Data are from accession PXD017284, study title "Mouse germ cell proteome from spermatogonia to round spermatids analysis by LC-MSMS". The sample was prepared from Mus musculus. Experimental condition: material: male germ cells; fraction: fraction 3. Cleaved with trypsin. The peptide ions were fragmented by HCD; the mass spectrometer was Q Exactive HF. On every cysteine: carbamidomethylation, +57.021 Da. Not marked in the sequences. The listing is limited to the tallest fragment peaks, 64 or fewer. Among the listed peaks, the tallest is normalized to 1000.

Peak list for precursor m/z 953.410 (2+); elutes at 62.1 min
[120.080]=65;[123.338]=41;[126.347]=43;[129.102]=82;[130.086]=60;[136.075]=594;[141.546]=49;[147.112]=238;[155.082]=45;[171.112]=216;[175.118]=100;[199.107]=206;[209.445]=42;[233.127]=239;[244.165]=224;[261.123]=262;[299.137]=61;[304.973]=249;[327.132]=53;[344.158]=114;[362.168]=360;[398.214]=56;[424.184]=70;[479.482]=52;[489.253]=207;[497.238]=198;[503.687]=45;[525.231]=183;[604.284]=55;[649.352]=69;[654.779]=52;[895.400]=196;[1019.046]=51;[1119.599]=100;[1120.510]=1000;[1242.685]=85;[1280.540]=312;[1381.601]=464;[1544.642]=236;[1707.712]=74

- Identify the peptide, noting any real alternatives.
  #1 TPYYTCPQGFSDWQR	99%

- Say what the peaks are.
  120.080: imm. F
136.075: imm. Y
171.112: a2
175.118: y1
199.107: b2
233.127: internal PY-CO
261.123: internal PY
299.137: internal YY-CO
327.132: internal YY
344.158: b3-H2O
362.168: b3
424.184: internal PYY
489.253: y3
497.238: a4
525.231: b4
604.284: y4
895.400: y7
1120.510: y9
1280.540: y10
1381.601: y11
1544.642: y12
1707.712: y13